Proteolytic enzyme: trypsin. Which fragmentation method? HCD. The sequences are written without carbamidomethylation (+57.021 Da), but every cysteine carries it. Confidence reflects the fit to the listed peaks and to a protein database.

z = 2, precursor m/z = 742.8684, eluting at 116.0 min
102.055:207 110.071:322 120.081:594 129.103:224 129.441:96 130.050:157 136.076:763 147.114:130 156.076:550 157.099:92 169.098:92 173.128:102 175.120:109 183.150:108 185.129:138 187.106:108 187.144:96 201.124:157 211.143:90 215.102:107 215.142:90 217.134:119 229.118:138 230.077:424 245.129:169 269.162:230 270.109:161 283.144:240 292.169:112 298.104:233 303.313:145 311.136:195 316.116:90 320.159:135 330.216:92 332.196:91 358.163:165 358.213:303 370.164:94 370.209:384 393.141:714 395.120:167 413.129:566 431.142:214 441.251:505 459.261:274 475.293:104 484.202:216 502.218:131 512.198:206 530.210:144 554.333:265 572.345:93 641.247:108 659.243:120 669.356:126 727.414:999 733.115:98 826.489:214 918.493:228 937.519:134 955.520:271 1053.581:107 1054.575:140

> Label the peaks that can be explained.
156.076 -> y1+ +H | 269.162 -> y2+ +I | 370.209 -> y3+ +T | 727.414 -> y6+ +PFI | 826.489 -> y7+ +V | 955.520 -> y8+ +E | 1054.575 -> y9+ +V | 316.116 -> b3+ +EGE | 431.142 -> b4+ +D | 530.210 -> b5+ +V | 659.243 -> b6+ +E | 937.519 -> y8-H2O+ | 298.104 -> b3-H2O+ | 413.129 -> b4-H2O+ | 512.198 -> b5-H2O+ | 641.247 -> b6-H2O+ | 102.055 -> a1+ | 502.218 -> a5+ | 187.106 -> internal-DV-CO | 187.144 -> internal-IT-CO | 201.124 -> internal-VE-CO | 215.102 -> internal-DV | 215.142 -> internal-IT | 217.134 -> internal-PF-CO | 229.118 -> internal-VE | 245.129 -> internal-PF | 358.213 -> internal-PFI | 459.261 -> internal-PFIT | 475.293 -> internal-FITI | 572.345 -> internal-PFITI | 110.071 -> immonium H | 120.081 -> immonium F

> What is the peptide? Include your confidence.
  EGEDVEVPFITIH (confidence 0.99)

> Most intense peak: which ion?
m/z 727.414 is labelled y6+, which refers to the last 6 residues (PFITIH), charge 1+.

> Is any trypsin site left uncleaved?
No missed sites.

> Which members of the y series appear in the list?
y1, y2, y3, y6, y7, y8 and y9.

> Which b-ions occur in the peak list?
b3, b4, b5 and b6.